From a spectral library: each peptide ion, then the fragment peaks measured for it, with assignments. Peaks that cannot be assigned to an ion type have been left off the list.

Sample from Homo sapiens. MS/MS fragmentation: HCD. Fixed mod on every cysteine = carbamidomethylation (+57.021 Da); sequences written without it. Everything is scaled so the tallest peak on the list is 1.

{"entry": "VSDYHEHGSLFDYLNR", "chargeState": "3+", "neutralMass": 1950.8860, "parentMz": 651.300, "mzs": [110.071, 120.080, 136.075, 159.112, 173.127, 175.119, 187.106, 201.122, 258.143, 261.158, 289.160, 302.134, 402.245, 463.191, 497.701, 506.708, 554.242, 565.308, 680.333, 744.348, 817.378, 825.887, 827.397, 883.401, 917.905, 918.401, 926.914, 940.483, 1084.530, 1221.586], "intensities": [0.49, 1.00, 0.70, 0.41, 0.09, 0.30, 0.30, 0.09, 0.08, 0.08, 0.15, 0.08, 0.15, 0.16, 0.28, 0.30, 0.19, 0.71, 0.55, 0.18, 0.15, 0.26, 0.67, 0.26, 0.08, 0.16, 0.64, 0.07, 0.24, 0.24], "assignment": ["H immonium", "F immonium", "Y immonium", "a2", "SL-CO internal", "y1", "b2", "SL internal", "GSL internal", "LF internal", "y2", "b3", "y3", "b8 2+", "b9-H2O 2+", "b9 2+", "b10-H2O 2+", "y4", "y5", "y12 2+", "y13-NH3 2+", "y13 2+", "y6", "y14 2+", "y15-H2O 2+", "y15-NH3 2+", "y15 2+", "y7", "y9", "y10"]}
How sure: confident, 99%